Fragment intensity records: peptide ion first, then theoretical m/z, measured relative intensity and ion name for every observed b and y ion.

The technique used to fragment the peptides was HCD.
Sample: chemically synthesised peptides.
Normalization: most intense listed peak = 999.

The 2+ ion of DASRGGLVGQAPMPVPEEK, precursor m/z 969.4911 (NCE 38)
147.11	83	y1
276.16	311	y2
405.20	87	y3
430.20	32	b4
471.24	66	b10++
487.23	11	b5
502.25	999	y4
506.76	104	b11++
555.29	50	b12++
657.33	50	b7
698.37	115	y6
756.40	99	b8
813.42	43	b9
926.47	44	y8
941.48	140	b10
1012.52	299	b11
1240.61	238	b13
1337.66	52	b14
1436.73	144	b15

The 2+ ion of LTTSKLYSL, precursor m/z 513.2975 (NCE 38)
132.10	838	y1
215.14	751	b2
219.13	999	y2
316.19	31	b3
382.20	366	y3
403.22	25	b4
495.28	358	y4
531.31	716	b5
623.38	284	y5
644.40	135	b6
710.41	305	y6
807.46	40	b7
811.46	276	y7
894.49	52	b8
912.50	117	y8

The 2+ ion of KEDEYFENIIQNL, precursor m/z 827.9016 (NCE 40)
132.10	549	y1
246.14	643	y2
258.14	297	b2
373.17	271	b3
374.20	296	y3
502.21	317	b4
584.76	115	b9++
665.28	829	b5
812.35	648	b6
941.39	715	b7
1055.43	999	b8
1168.52	537	b9

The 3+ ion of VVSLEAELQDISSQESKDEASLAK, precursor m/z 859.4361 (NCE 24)
147.11	11	y1
199.14	338	b2
218.15	22	y2
286.18	122	b3
399.26	29	b4
418.27	11	y4
474.75	7	y9++
489.30	15	y5
528.30	71	b5
599.34	28	b6
618.35	13	y6
646.82	30	y12++
690.34	68	y13++
728.38	41	b7
733.37	15	y7
746.88	29	y14++
804.39	110	y15++
841.47	17	b8
861.47	10	y8
868.42	199	y16++
924.96	238	y17++
948.50	18	y9
969.53	6	b9
989.48	274	y18++
1025.00	527	y19++
1077.54	10	y10
1089.52	444	y20++
1146.07	149	y21++
1189.58	999	y22++
1197.64	8	b11
1205.60	8	y11
1239.12	29	y23++
1292.63	10	y12
1379.66	31	y13
1492.75	13	y14
1607.78	10	y15
1735.83	6	y16

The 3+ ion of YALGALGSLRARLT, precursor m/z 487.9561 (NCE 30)
120.07	2	y1
233.15	2	y2
235.11	208	b2
348.19	9	b3
389.25	2	y3
405.21	2	b4
408.76	2	y7++
437.27	32	y8++
460.29	7	y4
493.81	51	y9++
529.33	84	y10++
557.84	651	y11++
614.38	999	y12++
649.90	376	y13++
873.53	3	y8

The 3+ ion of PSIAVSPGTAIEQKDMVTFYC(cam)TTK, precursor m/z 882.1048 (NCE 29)
147.11	126	y1
185.09	720	b2
298.18	540	b3
349.21	105	y3
369.21	995	b4
468.28	237	b5
509.24	268	y4
555.31	134	b6
672.30	239	y5
697.33	103	y11++
747.89	100	b15++
819.37	202	y6
920.42	348	y7
996.97	131	y17++
1019.49	221	y8
1045.50	999	y18++
1089.02	752	y19++
1138.55	444	y20++
1150.53	210	y9
1174.07	322	y21++
1230.61	120	y22++
1265.55	322	y10
1274.13	95	y23++
1393.65	124	y11
1521.71	125	y12
1650.75	149	y13

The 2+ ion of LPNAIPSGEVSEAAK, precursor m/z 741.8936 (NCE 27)
147.11	7	y1
211.14	23	b2
218.15	9	y2
289.19	9	y3
325.19	24	b3
396.22	324	b4
418.23	2	y4
487.74	18	y10++
505.26	15	y5
509.31	270	b5
544.29	6	y11++
604.33	12	y6
606.36	2	b6
636.83	38	y13++
685.35	105	y14++
733.37	42	y7
790.39	10	y8
877.43	19	y9
879.46	3	b9
974.48	999	y10
978.53	3	b10
1087.56	70	y11
1158.60	38	y12
1194.60	5	b12
1265.64	3	b13
1272.64	49	y13
1336.67	6	b14
1369.70	3	y14

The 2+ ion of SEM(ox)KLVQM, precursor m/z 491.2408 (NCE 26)
150.06	688	y1
217.08	552	b2
278.12	403	y2
364.12	134	b3
416.72	443	b7++
492.21	166	b4
605.30	358	b5
618.36	246	y5
704.36	999	b6
765.40	668	y6
832.42	463	b7

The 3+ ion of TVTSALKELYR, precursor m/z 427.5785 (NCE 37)
175.12	390	y1
201.12	224	b2
302.17	6	b3
338.18	167	y2
354.71	153	y5++
411.25	95	y6++
446.77	99	y7++
451.27	448	y3
472.28	5	b9++
490.28	147	y8++
540.81	125	y9++
580.31	999	y4
708.40	990	y5
821.49	452	y6
892.53	335	y7
979.56	148	y8
1080.60	20	y9

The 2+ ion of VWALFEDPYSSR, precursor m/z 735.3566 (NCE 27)
175.12	19	y1
262.15	28	y2
286.15	868	b2
349.18	41	y3
357.19	999	b3
362.67	2	y6++
470.28	145	b4
500.72	35	y8++
512.25	13	y4
557.26	21	y9++
592.78	12	y10++
609.30	805	y5
617.34	65	b5
685.82	69	y11++
724.33	272	y6
746.39	30	b6
853.37	452	y7
861.41	17	b7
1000.44	905	y8
1113.52	491	y9
1121.53	4	b9
1184.56	872	y10
1370.64	17	y11

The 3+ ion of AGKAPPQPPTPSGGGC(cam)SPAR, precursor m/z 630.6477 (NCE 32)
129.07	8	b2
175.12	18	y1
213.13	5	b5++
257.16	34	b3
261.66	21	b6++
295.64	6	y5++
325.68	82	b7++
328.20	115	b4
343.21	18	y3
374.21	22	b8++
424.69	6	y9++
425.25	46	b5
430.24	16	y4
473.21	286	y10++
522.30	39	b6
523.74	21	y11++
565.30	6	b12++
572.26	34	y12++
590.27	18	y5
620.79	999	y13++
647.29	29	y6
650.36	463	b7
704.31	52	y7
747.41	15	b8
761.34	122	y8
781.87	101	y16++
848.37	152	y9
945.42	383	y10
1046.47	59	y11
1143.52	122	y12
1240.57	66	y13

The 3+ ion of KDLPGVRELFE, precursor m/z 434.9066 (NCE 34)
148.06	999	y1
244.13	148	b2
295.13	121	y2
357.21	242	b3
383.73	31	b7++
448.25	464	b8++
454.27	13	b4
504.80	343	b9++
511.29	68	b5
578.33	64	b10++
610.36	8	b6
693.36	29	y5
766.46	26	b7
849.45	7	y7
895.50	60	b8
946.50	9	y8
1008.58	36	b9